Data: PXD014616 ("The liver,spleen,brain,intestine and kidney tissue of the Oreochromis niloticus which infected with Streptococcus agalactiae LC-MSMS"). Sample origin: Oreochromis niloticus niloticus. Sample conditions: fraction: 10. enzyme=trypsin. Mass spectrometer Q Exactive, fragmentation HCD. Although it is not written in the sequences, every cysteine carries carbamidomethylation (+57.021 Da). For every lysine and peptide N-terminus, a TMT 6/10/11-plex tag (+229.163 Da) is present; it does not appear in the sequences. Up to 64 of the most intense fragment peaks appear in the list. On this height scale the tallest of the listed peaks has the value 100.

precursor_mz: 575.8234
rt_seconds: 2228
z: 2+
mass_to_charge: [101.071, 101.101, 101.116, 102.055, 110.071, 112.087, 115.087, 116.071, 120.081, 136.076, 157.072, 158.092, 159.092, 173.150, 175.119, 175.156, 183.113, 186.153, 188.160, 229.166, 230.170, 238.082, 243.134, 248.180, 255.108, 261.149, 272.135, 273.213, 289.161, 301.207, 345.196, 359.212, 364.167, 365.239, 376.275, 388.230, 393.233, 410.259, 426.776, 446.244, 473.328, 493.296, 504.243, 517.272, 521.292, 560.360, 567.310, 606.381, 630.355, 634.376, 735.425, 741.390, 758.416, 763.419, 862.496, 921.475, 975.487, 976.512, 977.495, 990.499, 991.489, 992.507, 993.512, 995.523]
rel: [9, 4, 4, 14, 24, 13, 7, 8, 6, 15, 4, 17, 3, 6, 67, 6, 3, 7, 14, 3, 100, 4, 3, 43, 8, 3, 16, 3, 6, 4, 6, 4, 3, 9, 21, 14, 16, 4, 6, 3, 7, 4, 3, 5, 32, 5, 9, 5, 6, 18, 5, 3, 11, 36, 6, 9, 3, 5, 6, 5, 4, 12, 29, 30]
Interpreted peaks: 101.071 Q immonium; 102.055 E immonium; 112.087 R-NH3 immonium; 136.076 Y immonium; 158.092 y1-NH3+; 175.119 y1+; 230.170 intact tag; 272.135 y2-NH3+; 289.161 y2+; 365.239 a1+; 388.230 y3+; 393.233 b1+; 493.296 a2+; 517.272 y4+; 521.292 b2+; 567.310 prec-NH3++; 606.381 a3+; 630.355 y5+; 634.376 b3+; 735.425 a4+; 741.390 y6-NH3+; 758.416 y6+; 763.419 b4+
Candidate: YQIEVNR, very high, 99%
PTMs: only the fixed ones; Formula: C48[13C]4H84N13[15N]O15; Calculated monoisotopic mass: 1149.6345 Da; Precursor mass error: -2.0 ppm; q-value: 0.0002; Protein match: 116 kDa U5 small nuclear ribonucleoprotein component (EFTUD2, A0A669D5A0); Species: Oreochromis niloticus; Observed mass: 1149.632 Da; Order not shown by the fragments: none